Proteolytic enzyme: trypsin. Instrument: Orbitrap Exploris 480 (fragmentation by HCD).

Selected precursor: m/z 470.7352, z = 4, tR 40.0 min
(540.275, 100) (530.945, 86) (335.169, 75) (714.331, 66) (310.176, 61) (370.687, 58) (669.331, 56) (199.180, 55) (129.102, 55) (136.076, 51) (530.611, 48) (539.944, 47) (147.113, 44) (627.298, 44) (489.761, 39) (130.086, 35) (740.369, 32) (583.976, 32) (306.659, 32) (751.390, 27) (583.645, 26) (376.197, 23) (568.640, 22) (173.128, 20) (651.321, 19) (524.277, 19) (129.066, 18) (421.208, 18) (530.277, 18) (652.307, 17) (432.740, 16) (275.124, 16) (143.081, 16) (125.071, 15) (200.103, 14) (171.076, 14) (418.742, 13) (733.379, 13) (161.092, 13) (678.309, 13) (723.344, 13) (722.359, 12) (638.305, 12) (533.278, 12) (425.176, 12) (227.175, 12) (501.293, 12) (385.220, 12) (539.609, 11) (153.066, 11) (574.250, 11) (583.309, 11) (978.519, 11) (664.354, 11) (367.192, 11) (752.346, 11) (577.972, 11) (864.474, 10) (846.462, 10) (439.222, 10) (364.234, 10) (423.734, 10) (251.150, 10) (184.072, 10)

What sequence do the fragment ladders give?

In neutral form, the 4+ precursor at m/z 470.7352 has a mass of 1878.912 Da.

y series | from C-terminus | start H2O + H+ (19.018):
y1 147.113: +128.095 = K
y2 310.176: +163.063 = Y
y3 439.222: +129.046 = E
y5 627.298: +188.076 = a mass that would fit G + M, or S + T
y6 714.331: +87.033 = S
Gap between the last y ion and the whole peptide (MH+): 1165.59 = a gap that this step does not resolve

For the b series, read from the N-terminus and start from a proton (1.007):
b2 227.175: +226.168 = perhaps L/I + L/I
b3 364.234: +137.059 = H
b4 501.293: +137.059 = H
b5 664.354: +163.061 = Y
b6 751.390: +87.036 = S
b7 864.474: +113.084 = L/I
b8 978.519: +114.045 = N

b 978.519 plus y 714.331 differs from the neutral mass plus two protons by 188.08 = a mass that would fit G + M, or S + T

That gives <gap 226.168>HHYSLN<gap 188.08>S<gap 188.076>EYK; these steps do not settle the rest. Leu and Ile weigh the same, so both are written L.

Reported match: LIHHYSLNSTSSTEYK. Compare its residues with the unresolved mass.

226.168 Da is LI, whose residues add up to 226.168.
188.08 Da is ST, whose residues add up to 188.080.
188.076 Da is ST, whose residues add up to 188.080.
Total: 1878.911 Da calculated, 1878.912 Da from the precursor.

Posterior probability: 0.99
What each peak is: 129.102 (y_1-H2O), 130.086 (y_1-NH3), 136.076 (immonium Y), 147.113 (y_1), 199.180 (a_2), 227.175 (b_2), 251.150 (b_4²⁺), 275.124 (int HH), 310.176 (y_2), 364.234 (b_3), 367.192 (b_6-H2O²⁺), 376.197 (b_6²⁺), 421.208 (y_3-H2O), 423.734 (b_7-H2O²⁺), 432.740 (b_7²⁺), 439.222 (y_3), 489.761 (b_8²⁺), 501.293 (b_4), 524.277 (b_9-H2O²⁺), 533.278 (b_9²⁺), 627.298 (y_5), 664.354 (b_5), 714.331 (y_6), 733.379 (b_6-H2O), 751.390 (b_6), 846.462 (b_7-H2O), 864.474 (b_7), 978.519 (b_8)